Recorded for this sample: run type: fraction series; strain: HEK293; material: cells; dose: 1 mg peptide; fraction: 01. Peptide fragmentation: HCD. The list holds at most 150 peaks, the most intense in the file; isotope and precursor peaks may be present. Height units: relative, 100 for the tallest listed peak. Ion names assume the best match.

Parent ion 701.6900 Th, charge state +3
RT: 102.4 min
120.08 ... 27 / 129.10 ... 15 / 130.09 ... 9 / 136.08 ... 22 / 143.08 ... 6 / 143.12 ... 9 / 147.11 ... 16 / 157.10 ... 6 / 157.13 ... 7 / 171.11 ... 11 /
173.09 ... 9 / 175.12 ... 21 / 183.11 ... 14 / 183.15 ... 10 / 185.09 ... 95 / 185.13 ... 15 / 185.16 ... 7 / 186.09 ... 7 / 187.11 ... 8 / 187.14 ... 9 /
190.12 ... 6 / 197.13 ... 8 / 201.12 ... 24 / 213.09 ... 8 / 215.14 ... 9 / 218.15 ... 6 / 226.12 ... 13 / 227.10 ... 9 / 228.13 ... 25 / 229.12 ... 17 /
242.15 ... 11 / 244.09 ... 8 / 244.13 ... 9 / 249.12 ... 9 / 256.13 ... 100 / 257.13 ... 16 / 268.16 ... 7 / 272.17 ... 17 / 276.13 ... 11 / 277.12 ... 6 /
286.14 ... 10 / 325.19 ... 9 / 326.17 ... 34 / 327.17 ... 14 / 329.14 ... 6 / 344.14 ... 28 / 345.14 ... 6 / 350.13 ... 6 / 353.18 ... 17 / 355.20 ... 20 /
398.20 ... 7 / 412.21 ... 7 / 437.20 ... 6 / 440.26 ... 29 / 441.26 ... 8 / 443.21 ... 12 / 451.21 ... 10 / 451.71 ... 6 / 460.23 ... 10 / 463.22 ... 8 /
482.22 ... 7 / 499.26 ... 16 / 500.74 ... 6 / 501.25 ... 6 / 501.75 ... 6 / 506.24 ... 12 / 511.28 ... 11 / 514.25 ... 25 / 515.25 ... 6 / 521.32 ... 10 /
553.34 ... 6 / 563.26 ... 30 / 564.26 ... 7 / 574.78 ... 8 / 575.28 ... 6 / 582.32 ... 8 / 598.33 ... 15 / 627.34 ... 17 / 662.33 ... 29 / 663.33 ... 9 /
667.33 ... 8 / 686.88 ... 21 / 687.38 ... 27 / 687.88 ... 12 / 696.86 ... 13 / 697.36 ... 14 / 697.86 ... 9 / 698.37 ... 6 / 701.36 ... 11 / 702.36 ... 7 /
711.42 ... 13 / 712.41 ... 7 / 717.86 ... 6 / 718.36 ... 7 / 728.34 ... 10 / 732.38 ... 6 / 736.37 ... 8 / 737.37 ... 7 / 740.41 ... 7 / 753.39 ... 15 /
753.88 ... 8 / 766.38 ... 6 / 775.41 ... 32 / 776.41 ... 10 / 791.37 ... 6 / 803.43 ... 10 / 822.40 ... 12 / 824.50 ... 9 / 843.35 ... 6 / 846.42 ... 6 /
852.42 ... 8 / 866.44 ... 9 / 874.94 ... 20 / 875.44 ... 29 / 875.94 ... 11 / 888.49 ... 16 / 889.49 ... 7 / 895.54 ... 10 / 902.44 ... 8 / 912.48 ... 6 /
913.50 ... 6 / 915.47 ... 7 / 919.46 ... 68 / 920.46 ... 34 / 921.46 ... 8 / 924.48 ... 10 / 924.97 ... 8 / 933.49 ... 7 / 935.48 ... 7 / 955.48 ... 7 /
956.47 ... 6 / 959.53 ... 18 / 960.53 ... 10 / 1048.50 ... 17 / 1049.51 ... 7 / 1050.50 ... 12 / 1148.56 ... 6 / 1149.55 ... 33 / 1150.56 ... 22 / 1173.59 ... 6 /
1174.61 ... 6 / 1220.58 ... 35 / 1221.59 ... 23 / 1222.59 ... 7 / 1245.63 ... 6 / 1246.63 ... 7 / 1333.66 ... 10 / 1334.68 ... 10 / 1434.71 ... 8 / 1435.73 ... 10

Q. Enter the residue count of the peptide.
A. 21 residues.

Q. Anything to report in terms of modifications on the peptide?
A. Yes, the following: acetylation on the N-terminus.

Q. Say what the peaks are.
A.
256.13: b3
185.09: b2
919.46: y8
1220.58: y11
920.46: y8 M+1
1149.55: y10
875.44: y17 2+ M+1
120.08: immonium F
228.13: a3
1221.59: y11 M+1
1150.56: y10 M+1
355.20: b4
874.94: y17 2+
1048.50: y9
257.13: b3 M+1
147.11: y1
129.10: y1-H2O
753.39: y14 2+
226.12: internal VGS-H2O
822.40: y7
242.15: internal AAV
875.94: y17 2+ M+2
1333.66: y12
521.32: y4
1334.68: y12 M+1
924.48: y18 2+
460.23: y8 2+
244.13: internal VGS
130.09: y1-NH3
1434.71: y13
921.46: y8 M+2
924.97: y18 2+ M+1
1222.59: y11 M+2
718.36: y13 2+ M+1
412.21: b5
186.09: b2 M+1
915.47: y18-H2O 2+
1049.51: y9 M+1
717.86: y13 2+
157.10: a2

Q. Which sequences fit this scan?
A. (ac)-AAAVGSVATLATEPGEDAFRK [0.99]

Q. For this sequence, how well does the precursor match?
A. The error is -7.7 ppm relative to the theoretical m/z of 701.6954.